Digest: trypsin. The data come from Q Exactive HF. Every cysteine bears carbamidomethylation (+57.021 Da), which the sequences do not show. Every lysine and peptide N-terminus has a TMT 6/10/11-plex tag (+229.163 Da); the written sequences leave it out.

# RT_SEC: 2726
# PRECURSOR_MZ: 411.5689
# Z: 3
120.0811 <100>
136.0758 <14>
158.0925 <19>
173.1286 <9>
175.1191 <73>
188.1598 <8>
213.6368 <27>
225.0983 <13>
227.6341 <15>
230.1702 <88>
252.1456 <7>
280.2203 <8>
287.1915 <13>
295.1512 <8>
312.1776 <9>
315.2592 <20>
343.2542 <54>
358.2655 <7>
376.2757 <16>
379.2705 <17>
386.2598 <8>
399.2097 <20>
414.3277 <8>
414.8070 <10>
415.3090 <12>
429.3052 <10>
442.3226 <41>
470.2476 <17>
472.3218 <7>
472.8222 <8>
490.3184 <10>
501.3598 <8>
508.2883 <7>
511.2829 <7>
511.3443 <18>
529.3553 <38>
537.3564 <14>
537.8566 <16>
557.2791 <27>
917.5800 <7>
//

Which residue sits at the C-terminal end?
R = arginine.

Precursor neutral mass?
The expression (m/z − 1.00728) × 3 evaluates to 1231.685 Da.

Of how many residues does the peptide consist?
Residues: 9.

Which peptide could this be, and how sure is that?
  LVSFSASHR (0.99)

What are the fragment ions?
175.1191 → y1
312.1776 → y2
399.2097 → y3
470.2476 → y4
557.2791 → y5
343.2542 → b1
442.3226 → b2
529.3553 → b3
158.0925 → y1-NH3
295.1512 → y2-NH3
511.3443 → b3-H2O
315.2592 → a1
414.3277 → a2
501.3598 → a3
225.0983 → SH internal
120.0811 → imm(F)
230.1702 → intact tag

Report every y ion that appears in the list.
y1, y2, y3, y4 and y5.

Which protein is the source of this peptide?
6-pyruvoyl tetrahydrobiopterin synthase (Pts, Q9R1Z7), residues 16 to 24.

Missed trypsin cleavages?
There are none.

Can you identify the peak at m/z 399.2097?
At m/z 399.2097: y3, corresponding to the last 3 residues (SHR), charge 1+.